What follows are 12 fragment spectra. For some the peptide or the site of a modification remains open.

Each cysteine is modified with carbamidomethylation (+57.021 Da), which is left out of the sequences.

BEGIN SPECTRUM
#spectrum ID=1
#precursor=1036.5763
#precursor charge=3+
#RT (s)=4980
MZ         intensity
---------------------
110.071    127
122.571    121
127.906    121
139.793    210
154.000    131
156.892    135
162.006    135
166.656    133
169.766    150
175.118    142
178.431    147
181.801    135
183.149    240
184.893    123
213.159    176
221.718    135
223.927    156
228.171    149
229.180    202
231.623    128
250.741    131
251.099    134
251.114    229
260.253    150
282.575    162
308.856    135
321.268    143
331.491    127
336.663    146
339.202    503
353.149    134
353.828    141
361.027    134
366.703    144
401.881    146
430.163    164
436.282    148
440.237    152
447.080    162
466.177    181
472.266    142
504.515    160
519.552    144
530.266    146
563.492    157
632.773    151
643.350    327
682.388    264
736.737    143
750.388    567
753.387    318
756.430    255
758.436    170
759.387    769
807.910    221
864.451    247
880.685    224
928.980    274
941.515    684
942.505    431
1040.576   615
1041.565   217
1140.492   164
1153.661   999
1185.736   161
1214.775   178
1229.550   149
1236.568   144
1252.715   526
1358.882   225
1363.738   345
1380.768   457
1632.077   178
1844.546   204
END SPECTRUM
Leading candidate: [Acetyl]-HAFEIIHLLTGENPLQVLVNAIINSGPR
Match confidence: 90%
Annotation: y1+ = 175.118, y5+ = 530.266, y6+ = 643.350, y7+ = 756.430, y9+ = 941.515, y10+ = 1040.576, y11+ = 1153.661, y12+ = 1252.715, y13+ = 1380.768, b2+ = 251.114, b6+ = 753.387, b13++ = 759.387, b14++ = 807.910, b15++ = 864.451, y13-NH3++ = 682.388, b13-H2O++ = 750.388, internal PLQ = 339.202, imm H = 110.071

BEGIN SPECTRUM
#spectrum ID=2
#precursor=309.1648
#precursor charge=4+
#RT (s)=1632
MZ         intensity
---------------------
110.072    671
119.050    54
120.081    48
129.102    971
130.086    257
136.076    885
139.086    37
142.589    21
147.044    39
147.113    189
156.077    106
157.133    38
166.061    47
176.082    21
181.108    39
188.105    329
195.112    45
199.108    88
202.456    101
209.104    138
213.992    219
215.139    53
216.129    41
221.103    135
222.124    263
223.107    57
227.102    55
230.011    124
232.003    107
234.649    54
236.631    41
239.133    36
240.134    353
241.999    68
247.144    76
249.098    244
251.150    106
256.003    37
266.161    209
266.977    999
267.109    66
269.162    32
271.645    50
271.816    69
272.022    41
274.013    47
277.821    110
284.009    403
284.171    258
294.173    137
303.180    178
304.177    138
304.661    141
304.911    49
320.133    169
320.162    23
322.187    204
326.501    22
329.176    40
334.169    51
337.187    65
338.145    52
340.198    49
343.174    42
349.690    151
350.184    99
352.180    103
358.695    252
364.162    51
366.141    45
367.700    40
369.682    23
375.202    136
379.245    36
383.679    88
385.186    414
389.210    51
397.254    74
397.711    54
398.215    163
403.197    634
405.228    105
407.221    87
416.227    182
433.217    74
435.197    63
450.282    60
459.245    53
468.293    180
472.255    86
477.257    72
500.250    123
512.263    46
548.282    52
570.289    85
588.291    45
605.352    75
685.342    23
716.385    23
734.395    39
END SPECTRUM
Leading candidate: [Gln->pyro-Glu]-QKYPEHAIHK
Match confidence: 99%
Annotation: y1+ = 147.113, y2+ = 284.171, y2++ = 142.589, y3+ = 397.254, y4+ = 468.293, y4++ = 234.649, y5+ = 605.352, y5++ = 303.180, y5+++ = 202.456, y6+ = 734.395, y6++ = 367.700, y7++ = 416.227, y7+++ = 277.821, b2+ = 240.134, b3+ = 403.197, b4+ = 500.250, b6++ = 383.679, y1-H2O+ = 129.102, y1-NH3+ = 130.086, y2-H2O+ = 266.161, y3-H2O+ = 379.245, y4-H2O+ = 450.282, y6-H2O+ = 716.385, y6-H2O++ = 358.695, y7-H2O++ = 407.221, b2-H2O+ = 222.124, b2-NH3+ = 223.107, b3-H2O+ = 385.186, a3+ = 375.202, a4+ = 472.255, parent-H2O++++ = 304.661, parent-NH3++++ = 304.911, internal HA-CO = 181.108, internal PE-CO = 199.108, internal HA = 209.104, internal PE = 227.102, internal EH-H2O = 249.098, internal IH = 251.150, internal EH = 267.109, internal EHA-H2O = 320.133, internal HAI = 322.187, internal EHA = 338.145, internal PEH = 364.162, internal PEHA = 435.197, internal HAIH = 459.245, internal PEHAI = 548.282, internal PEHAIH = 685.342, imm H = 110.072, imm Y = 136.076

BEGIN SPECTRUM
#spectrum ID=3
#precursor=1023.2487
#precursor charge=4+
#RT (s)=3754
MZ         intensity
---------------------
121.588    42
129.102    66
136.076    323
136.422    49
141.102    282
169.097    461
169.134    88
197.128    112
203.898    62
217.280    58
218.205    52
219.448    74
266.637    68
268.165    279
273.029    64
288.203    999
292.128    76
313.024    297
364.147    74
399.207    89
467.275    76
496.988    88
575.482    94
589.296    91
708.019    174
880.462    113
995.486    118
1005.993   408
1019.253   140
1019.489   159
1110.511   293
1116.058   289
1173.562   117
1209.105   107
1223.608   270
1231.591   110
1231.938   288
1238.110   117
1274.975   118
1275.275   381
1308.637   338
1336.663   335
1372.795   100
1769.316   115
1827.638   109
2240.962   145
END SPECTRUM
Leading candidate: APVMNTWFYITYEKDPVLYMYQLLDDYKEGDLR
Match confidence: 90%
Annotation: y2+ = 288.203, y5+ = 589.296, y7+ = 880.462, y8+ = 995.486, y11+ = 1336.663, y18++ = 1116.058, y19++ = 1173.562, b2+ = 169.097, b3+ = 268.165, b4+ = 399.207, b9+ = 1110.511, b10+ = 1223.608, b17-H2O++ = 1019.489, a2+ = 141.102, internal PV-CO = 169.134, internal PV = 197.128, internal YQ = 292.128, imm Y = 136.076

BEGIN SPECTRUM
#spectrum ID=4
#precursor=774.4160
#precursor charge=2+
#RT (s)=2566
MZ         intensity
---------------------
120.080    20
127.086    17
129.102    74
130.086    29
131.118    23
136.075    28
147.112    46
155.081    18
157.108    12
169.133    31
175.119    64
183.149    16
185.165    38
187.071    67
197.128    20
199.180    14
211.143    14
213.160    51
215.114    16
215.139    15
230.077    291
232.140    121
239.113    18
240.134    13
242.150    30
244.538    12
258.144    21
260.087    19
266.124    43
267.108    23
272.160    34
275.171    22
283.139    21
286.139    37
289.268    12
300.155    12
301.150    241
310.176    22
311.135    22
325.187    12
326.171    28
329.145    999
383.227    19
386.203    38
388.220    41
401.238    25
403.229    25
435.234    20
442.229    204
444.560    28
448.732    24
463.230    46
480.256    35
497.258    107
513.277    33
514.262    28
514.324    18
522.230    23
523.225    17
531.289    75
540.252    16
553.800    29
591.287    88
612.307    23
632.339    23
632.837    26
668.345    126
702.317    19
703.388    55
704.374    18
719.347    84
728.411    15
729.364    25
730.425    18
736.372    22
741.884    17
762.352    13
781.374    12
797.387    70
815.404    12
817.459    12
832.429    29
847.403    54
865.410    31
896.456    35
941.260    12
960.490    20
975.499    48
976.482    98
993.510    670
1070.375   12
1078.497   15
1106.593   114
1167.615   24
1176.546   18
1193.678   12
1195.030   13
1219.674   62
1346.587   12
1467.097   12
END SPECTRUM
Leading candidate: [Carbamyl]-GEVLLPVEHQQQK
Match confidence: 99%
Annotation: y1+ = 147.112, y2+ = 275.171, y3+ = 403.229, y4+ = 531.289, y5+ = 668.345, y6+ = 797.387, y7+ = 896.456, y7++ = 448.732, y8+ = 993.510, y8++ = 497.258, y9+ = 1106.593, y9++ = 553.800, y10+ = 1219.674, b2+ = 230.077, b3+ = 329.145, b4+ = 442.229, y1-H2O+ = 129.102, y1-NH3+ = 130.086, y2-NH3+ = 258.144, y3-NH3+ = 386.203, y4-H2O+ = 513.277, y4-NH3+ = 514.262, y8-H2O+ = 975.499, y8-NH3+ = 976.482, b3-H2O+ = 311.135, a3+ = 301.150, internal PV-CO = 169.133, internal LP-CO = 183.149, internal VL-CO = 185.165, internal PV = 197.128, internal LP = 211.143, internal VL = 213.160, internal EH-CO = 239.113, internal HQ = 266.124, internal EH = 267.108, internal PVE = 326.171, internal PVEH = 463.230, internal EHQQ = 523.225, internal PVEHQ = 591.287, internal PVEHQQ = 719.347

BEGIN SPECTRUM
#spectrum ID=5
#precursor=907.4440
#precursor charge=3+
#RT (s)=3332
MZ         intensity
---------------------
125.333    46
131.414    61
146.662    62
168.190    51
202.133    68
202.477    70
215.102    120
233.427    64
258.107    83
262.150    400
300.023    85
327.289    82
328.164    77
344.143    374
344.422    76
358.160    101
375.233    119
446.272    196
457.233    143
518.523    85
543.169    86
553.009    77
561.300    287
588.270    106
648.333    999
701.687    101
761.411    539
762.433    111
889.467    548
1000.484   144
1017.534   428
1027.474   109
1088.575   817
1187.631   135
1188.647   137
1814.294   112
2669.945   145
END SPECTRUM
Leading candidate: VDELMTDITEQQEVAQQISDAISR at M+1
Match confidence: 90%
Annotation: y2+ = 262.150, y3+ = 375.233, y4+ = 446.272, y5+ = 561.300, y6+ = 648.333, y7+ = 761.411, y8+ = 889.467, y9+ = 1017.534, y10+ = 1088.575, y11+ = 1187.631, b2+ = 215.102, b3+ = 344.143, b4+ = 457.233, b5+ = 588.270, b9-H2O+ = 1000.484, internal EQ = 258.107, internal AQQ = 328.164, internal DEL = 358.160

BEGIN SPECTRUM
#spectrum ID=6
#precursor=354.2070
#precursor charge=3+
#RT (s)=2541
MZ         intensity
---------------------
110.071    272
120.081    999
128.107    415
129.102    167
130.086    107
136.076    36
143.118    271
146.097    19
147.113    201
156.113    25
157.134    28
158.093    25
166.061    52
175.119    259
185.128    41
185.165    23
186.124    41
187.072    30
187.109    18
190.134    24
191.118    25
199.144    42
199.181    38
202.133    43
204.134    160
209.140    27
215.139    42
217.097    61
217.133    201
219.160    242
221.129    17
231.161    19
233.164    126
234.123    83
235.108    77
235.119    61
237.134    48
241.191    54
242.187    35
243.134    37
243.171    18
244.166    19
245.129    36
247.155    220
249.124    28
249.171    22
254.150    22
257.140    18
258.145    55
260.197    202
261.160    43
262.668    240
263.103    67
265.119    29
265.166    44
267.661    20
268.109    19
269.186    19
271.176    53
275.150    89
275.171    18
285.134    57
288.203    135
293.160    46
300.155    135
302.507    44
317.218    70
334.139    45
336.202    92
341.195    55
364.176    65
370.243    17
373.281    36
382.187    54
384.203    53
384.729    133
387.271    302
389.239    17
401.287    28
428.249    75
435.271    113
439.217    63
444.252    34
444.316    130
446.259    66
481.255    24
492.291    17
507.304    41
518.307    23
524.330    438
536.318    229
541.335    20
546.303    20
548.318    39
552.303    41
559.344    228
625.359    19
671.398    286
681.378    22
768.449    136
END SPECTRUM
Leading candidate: [Acetyl]-LHPFHVIR
Match confidence: 99%
Annotation: y1+ = 175.119, y2+ = 288.203, y3+ = 387.271, y4+ = 524.330, y4++ = 262.668, y5+ = 671.398, y5++ = 336.202, y6+ = 768.449, y6++ = 384.729, y7+++ = 302.507, b2+ = 293.160, y1-NH3+ = 158.093, y2-NH3+ = 271.176, y3-NH3+ = 370.243, y4-NH3+ = 507.304, b2-H2O+ = 275.150, a1+ = 128.107, a2+ = 265.166, internal HV-CO = 209.140, internal PF-CO = 217.133, internal HP = 235.119, internal HV = 237.134, internal PF = 245.129, internal FH-CO = 257.140, internal FH = 285.134, internal HPF = 382.187, internal FHV = 384.203, internal PFHV = 481.255, imm H = 110.071, imm F = 120.081

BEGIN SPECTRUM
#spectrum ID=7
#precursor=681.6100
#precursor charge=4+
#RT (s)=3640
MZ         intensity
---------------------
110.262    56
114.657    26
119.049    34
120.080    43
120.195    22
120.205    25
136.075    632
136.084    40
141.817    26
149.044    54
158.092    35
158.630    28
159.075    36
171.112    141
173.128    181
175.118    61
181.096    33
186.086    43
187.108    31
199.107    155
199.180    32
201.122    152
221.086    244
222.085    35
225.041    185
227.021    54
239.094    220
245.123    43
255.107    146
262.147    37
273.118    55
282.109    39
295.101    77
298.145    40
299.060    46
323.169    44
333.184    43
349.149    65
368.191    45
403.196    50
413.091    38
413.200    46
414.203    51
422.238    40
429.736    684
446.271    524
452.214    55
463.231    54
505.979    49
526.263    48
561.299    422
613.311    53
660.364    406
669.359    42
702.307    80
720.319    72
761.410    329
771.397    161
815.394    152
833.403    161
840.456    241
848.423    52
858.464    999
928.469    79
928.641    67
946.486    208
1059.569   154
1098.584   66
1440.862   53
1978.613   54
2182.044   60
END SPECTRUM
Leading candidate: YGISPDSIILYGQSIGTVPTVDLASR at M+1
Match confidence: 90%
Annotation: y1+ = 175.118, y2+ = 262.147, y3+ = 333.184, y4+ = 446.271, y5+ = 561.299, y6+ = 660.364, y7+ = 761.410, y8+ = 858.464, y8++ = 429.736, b7+ = 720.319, b8+ = 833.403, b9+ = 946.486, b10+ = 1059.569, y1-NH3+ = 158.092, y2-NH3+ = 245.123, y8-H2O+ = 840.456, y11-NH3+ = 1098.584, b4-H2O+ = 403.196, b7-H2O+ = 702.307, b8-H2O+ = 815.394, b9-H2O+ = 928.469, internal GT = 159.075, internal GI = 171.112, internal IS-CO = 173.128, internal PT-H2O = 181.096, internal GQ = 186.086, internal PT = 199.107, internal IS = 201.122, internal GQS-H2O = 255.107, internal GQS = 273.118, internal YGQ = 349.149, internal ISPD = 413.200, imm Y = 136.075

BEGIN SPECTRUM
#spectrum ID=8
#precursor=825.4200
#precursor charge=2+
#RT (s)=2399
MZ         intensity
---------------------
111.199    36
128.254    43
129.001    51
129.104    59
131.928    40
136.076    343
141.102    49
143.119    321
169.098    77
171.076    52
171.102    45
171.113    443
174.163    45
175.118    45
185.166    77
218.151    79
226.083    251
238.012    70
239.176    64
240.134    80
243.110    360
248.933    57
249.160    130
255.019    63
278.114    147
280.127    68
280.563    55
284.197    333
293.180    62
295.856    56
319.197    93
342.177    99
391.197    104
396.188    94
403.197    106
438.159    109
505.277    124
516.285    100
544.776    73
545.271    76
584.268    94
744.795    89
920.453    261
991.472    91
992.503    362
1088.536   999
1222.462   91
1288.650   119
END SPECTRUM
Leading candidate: AVIYNPATQADWTAK at M+1
Match confidence: 85%
Runners-up: AVIYN[Deamidated]PATQADWTAK, 5%
The 1 Da shift has two readings: isotope or deamidation.
Annotation for the first candidate: y2+ = 218.151, y3+ = 319.197, y4+ = 505.277, y8+ = 920.453, y9+ = 991.472, y10+ = 1088.536, y10++ = 544.776, b2+ = 171.113, b3+ = 284.197, y1-H2O+ = 129.104, a2+ = 143.119, internal PA-CO = 141.102, internal PA = 169.098, internal YN = 278.114, internal IYN = 391.197, internal PATQAD = 584.268, imm Y = 136.076

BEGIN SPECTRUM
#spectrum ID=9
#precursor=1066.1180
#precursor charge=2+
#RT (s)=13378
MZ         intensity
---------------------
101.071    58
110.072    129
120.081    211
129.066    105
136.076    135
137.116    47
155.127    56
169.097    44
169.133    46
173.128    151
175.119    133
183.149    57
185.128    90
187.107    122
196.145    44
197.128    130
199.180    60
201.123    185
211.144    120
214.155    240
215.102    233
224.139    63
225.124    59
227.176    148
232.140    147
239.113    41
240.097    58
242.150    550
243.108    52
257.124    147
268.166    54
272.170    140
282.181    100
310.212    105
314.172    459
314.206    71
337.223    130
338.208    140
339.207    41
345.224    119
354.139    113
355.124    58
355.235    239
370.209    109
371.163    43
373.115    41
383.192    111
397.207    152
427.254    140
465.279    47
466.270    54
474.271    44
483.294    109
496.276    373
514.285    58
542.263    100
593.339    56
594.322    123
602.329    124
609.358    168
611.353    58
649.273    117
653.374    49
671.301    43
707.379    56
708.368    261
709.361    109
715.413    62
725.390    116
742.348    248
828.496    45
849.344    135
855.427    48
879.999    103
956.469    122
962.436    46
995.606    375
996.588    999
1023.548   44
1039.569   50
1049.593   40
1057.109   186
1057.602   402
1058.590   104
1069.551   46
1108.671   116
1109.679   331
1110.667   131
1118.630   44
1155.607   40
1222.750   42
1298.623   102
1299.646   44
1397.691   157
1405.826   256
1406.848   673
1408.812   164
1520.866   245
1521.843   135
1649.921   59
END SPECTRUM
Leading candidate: QIIQQNPSLLPALLQQ[Deamidated]IGR
Match confidence: 90%
Runners-up: QIIQQNPSLLPALLQ[Deamidated]QIGR, 5%
The fragments leave the site open.
Annotation for the first candidate: y1+ = 175.119, y2+ = 232.140, y3+ = 345.224, y4+ = 474.271, y5+ = 602.329, y6+ = 715.413, y7+ = 828.496, y9+ = 996.588, y10+ = 1109.679, y11+ = 1222.750, y13+ = 1406.848, y14+ = 1520.866, b2+ = 242.150, b3+ = 355.235, b4+ = 483.294, b5+ = 611.353, b6+ = 725.390, y16-H2O++ = 879.999, b2-H2O+ = 224.139, b2-NH3+ = 225.124, b3-H2O+ = 337.223, b3-NH3+ = 338.208, b4-H2O+ = 465.279, b4-NH3+ = 466.270, b5-H2O+ = 593.339, b5-NH3+ = 594.322, b6-H2O+ = 707.379, b6-NH3+ = 708.368, b10-NH3+ = 1118.630, a1+ = 101.071, a2+ = 214.155, parent-H2O++ = 1057.109, parent-NH3++ = 1057.602, internal PA = 169.097, internal SL-CO = 173.128, internal LP-CO = 183.149, internal AL = 185.128, internal II-CO = 199.180, internal SL = 201.123, internal LP = 211.144, internal II = 227.176, internal QN = 243.108, internal QQ = 257.124, internal LPA = 282.181, internal SLL = 314.206, internal IQQ = 370.209

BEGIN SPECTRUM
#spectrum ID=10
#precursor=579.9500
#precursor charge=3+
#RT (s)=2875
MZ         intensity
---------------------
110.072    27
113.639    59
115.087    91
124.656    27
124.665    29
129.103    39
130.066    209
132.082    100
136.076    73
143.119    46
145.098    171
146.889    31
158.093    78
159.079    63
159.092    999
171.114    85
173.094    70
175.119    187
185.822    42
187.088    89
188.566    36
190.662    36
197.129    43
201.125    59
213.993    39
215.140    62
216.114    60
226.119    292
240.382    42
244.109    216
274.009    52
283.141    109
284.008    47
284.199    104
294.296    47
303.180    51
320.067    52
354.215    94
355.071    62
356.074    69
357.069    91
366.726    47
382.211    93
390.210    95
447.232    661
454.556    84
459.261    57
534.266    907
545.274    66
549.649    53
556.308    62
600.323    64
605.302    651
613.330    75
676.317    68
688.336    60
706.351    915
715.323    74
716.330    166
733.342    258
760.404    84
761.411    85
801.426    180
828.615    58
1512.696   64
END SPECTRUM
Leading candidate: PQGVYMGWLTASGSGAR
Match confidence: 99%
Annotation: y1+ = 175.119, y3+ = 303.180, y4+ = 390.210, y5+ = 447.232, y6+ = 534.266, y7+ = 605.302, y8+ = 706.351, b2+ = 226.119, b3+ = 283.141, b4+ = 382.211, b5+ = 545.274, b6+ = 676.317, b7+ = 733.342, y1-NH3+ = 158.093, y8-H2O+ = 688.336, y9-H2O+ = 801.426, b7-H2O+ = 715.323, a4+ = 354.215, internal TA-CO = 145.098, internal TA = 173.094, internal LT-H2O = 197.129, internal LT = 215.140, internal GW-CO = 216.114, internal GW = 244.109, imm Y = 136.076, imm W = 159.092

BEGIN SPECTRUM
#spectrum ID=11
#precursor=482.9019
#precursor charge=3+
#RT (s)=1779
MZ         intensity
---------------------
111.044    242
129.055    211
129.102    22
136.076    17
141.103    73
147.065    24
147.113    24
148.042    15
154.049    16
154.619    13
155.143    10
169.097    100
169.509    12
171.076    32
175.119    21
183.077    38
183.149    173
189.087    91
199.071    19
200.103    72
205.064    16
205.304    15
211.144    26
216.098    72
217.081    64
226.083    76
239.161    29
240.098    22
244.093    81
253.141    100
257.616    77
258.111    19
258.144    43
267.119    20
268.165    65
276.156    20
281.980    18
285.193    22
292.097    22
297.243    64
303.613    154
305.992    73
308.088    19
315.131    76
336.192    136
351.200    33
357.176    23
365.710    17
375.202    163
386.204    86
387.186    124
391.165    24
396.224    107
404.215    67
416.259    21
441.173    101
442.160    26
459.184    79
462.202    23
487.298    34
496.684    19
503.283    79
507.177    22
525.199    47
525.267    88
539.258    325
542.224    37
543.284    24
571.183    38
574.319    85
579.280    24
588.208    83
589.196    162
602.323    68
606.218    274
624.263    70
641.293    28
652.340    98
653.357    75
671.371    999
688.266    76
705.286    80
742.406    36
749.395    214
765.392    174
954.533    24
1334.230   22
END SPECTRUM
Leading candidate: NEASGM[Oxidation]VAPAVQEK
Match confidence: 99%
Annotation: y1+ = 147.113, y2+ = 276.156, y3+ = 404.215, y4+ = 503.283, y5+ = 574.319, y6+ = 671.371, y6++ = 336.192, y7+ = 742.406, b2+ = 244.093, b3+ = 315.131, b5+ = 459.184, b6+ = 606.218, b7+ = 705.286, y1-H2O+ = 129.102, y2-H2O+ = 258.144, y3-H2O+ = 386.204, y3-NH3+ = 387.186, y6-H2O+ = 653.357, b2-H2O+ = 226.083, b5-H2O+ = 441.173, b5-NH3+ = 442.160, b6-CH4SO+ = 542.224, b6-H2O+ = 588.208, b6-NH3+ = 589.196, b7-CH4SO+ = 641.293, b7-NH3+ = 688.266, a2+ = 216.098, internal AP-CO = 141.103, internal AP = 169.097, internal GM[Oxidation] = 205.064, internal VAP = 268.165, internal SGM[Oxidation] = 292.097, internal VQE = 357.176, internal SGM[Oxidation]V = 391.165, internal PAVQ = 396.224, internal PAVQE = 525.267

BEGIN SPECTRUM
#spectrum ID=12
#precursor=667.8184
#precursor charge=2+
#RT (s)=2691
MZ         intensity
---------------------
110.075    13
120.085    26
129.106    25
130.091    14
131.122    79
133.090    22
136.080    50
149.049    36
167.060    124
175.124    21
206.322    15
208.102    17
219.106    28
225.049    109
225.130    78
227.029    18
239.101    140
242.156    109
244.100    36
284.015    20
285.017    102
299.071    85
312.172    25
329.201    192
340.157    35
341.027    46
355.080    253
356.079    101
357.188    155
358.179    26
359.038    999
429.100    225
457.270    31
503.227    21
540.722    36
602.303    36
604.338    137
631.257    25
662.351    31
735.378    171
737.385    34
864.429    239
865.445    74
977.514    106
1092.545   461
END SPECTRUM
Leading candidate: IQ[Deamidated]DLEMFQPGR
Match confidence: 45%
Runners-up: IQDLEMFQ[Deamidated]PGR, 10%
The fragments leave the site open.
Annotation for the first candidate: y3-NH3+ = 312.172

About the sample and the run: Species: Homo sapiens. Proteins were cut into peptides with trypsin. MS/MS fragmentation: HCD.